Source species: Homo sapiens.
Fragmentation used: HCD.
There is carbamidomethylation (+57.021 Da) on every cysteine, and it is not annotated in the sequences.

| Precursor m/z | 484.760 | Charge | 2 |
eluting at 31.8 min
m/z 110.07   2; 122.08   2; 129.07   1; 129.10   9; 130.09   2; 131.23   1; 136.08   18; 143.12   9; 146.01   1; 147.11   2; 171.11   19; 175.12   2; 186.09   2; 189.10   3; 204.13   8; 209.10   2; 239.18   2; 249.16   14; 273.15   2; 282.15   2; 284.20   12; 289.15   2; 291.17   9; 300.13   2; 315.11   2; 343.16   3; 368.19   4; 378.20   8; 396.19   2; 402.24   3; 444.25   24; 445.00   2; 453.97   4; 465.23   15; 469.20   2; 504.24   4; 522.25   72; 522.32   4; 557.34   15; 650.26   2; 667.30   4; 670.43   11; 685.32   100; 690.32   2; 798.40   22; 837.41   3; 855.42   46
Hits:
1. LGLYGSSSGK, probable
Mods: none
Calculated mass: 967.4975 Da
Matched intensity: 76%
Precursor neutral mass: 967.505 Da
Stretches of unproven order: none
Assignments: 685.32 (y7), 522.25 (y6), 855.42 (y9), 798.40 (y8), 171.11 (b2), 136.08 (imm Y), 465.23 (y5), 284.20 (b3), 129.10 (y1-18), 143.12 (a2), 291.17 (y3), 204.13 (y2), 378.20 (y4), 667.30 (y7-18), 504.24 (y6-18), 837.41 (y9-18), 343.16 (y7^2+), 147.11 (y1), 273.15 (y3-18), 130.09 (y1-17)